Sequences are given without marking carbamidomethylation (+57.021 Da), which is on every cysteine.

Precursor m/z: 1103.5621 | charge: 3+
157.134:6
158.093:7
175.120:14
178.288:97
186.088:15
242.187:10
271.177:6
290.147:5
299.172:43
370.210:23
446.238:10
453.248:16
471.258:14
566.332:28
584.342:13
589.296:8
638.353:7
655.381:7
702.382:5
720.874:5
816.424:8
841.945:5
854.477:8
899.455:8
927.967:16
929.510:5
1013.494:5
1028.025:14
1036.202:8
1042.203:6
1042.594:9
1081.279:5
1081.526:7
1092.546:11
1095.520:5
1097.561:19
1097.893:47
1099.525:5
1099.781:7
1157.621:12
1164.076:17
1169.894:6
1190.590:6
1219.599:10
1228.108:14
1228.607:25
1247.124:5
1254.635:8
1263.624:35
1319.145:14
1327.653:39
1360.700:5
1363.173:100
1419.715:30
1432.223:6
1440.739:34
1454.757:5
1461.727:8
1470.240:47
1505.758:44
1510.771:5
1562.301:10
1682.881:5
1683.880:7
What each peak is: 175.120 -> y1 +R, 290.147 -> y2 +D, 446.238 -> y4 +GV, 589.296 -> y5 +E[Methyl], 702.382 -> y6 +L, 816.424 -> y7 +N, 929.510 -> y8 +L, 1042.594 -> y9 +L, 1157.621 -> y10 +D, 1440.739 -> y13 +PAD, 720.874 -> y13^2, 1682.881 -> y15 +NK, 841.945 -> y15^2, 899.455 -> y16^2 +D, 927.967 -> y17^2 +G, 1028.025 -> y19^2 +SL, 1092.546 -> y20^2 +E, 1164.076 -> y21^2 +E[Methyl], 1228.108 -> y22^2 +Q, 1263.624 -> y23^2 +A, 1327.653 -> y24^2 +Q, 1363.173 -> y25^2 +A, 1419.715 -> y26^2 +I, 1470.240 -> y27^2 +T, 1505.758 -> y28^2 +A, 1562.301 -> y29^2 +L, 186.088 -> b2 +NA, 299.172 -> b3 +L, 370.210 -> b4 +A, 471.258 -> b5 +T, 584.342 -> b6 +I, 655.381 -> b7 +A, 854.477 -> b9 +QA, 1254.635 -> b12 +QE[Methyl]E, 1454.757 -> b14 +SL, 1190.590 -> b23^2, 1247.124 -> b24^2 +L, 1360.700 -> b26^2 +NL, 1432.223 -> b27^2 +E[Methyl], 1219.599 -> y22-NH3^2, 1319.145 -> y24-NH3^2, 1461.727 -> y27-NH3^2, 453.248 -> b5-H2O, 566.332 -> b6-H2O, 638.353 -> b7-NH3, 158.093 -> a2, 271.177 -> a3, 1097.561 -> p-H2O^3, 1097.893 -> p-NH3^3, 1228.607 -> y22^2 iso1, 1683.880 -> y15 iso1
Putative peptide: NALATIAQAQE[Methyl]ESLGDNKPADDLLNLE[Methyl]GVDR
ID confidence: leaning, 80%
Runners-up: NALATIAQAQEE[Methyl]SLGDNKPADDLLNLE[Methyl]GVDR (doubtful, 5%)
Too few site-determining ions to place the modification firmly.
Protein match: Transcription termination/antitermination protein NusA (nusA, P0AFF8)
Protein positions: 412-442
Species: Escherichia coli

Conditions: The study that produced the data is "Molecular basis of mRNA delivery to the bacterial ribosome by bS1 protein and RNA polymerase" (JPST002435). Species sampled: Escherichia coli. Sample conditions: fraction: peptide SEC fraction 5. Digest: trypsin. Recorded with HCD fragmentation (instrument: Orbitrap Fusion Lumos).